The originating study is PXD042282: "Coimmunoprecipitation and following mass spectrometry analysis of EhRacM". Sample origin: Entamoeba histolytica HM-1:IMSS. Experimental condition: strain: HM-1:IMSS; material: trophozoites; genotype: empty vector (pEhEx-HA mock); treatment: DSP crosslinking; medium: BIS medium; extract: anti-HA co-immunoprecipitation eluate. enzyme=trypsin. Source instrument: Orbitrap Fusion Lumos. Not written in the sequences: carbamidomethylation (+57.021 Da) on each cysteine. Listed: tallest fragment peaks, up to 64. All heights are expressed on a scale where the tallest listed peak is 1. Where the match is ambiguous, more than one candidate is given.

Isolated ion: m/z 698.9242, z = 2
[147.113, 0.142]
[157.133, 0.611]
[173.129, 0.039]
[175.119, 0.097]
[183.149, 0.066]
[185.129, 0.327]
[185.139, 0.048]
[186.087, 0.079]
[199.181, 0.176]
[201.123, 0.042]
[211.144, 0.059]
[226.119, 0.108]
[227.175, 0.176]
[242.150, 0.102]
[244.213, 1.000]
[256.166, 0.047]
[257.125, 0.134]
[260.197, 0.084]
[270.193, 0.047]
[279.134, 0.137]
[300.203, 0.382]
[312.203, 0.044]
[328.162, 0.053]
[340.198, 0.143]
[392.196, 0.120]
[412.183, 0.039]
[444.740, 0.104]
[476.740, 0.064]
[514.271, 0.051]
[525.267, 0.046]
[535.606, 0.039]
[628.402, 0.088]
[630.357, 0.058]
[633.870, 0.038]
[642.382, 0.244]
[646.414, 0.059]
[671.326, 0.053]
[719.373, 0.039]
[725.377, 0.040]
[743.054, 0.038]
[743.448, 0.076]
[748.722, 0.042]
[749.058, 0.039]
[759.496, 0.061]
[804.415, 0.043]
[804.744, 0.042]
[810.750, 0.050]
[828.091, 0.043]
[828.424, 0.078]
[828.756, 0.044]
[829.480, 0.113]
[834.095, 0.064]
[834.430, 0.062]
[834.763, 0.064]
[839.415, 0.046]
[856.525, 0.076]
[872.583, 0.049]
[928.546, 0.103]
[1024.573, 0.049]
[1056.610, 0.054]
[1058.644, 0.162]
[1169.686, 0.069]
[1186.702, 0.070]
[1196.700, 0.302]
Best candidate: IPQGEILSSVIIK (0.99)
PTMs: none; Bonds covered: 9 of 12; From protein: Uncharacterized protein (EHI_092360, C4LUZ9); Species: Entamoeba histolytica; Measured neutral mass: 1395.834 Da
Labelled peaks: 147.11 [y1] | 260.20 [y2] | 646.41 [y6] | 759.50 [y7] | 872.58 [y8] | 1058.64 [y10] | 1186.70 [y11] | 642.38 [y12++] | 211.14 [b2] | 525.27 [b5] | 1024.57 [b10] | 628.40 [y6-H2O] | 1169.69 [y11-NH3] | 633.87 [y12-NH3++] | 183.15 [a2]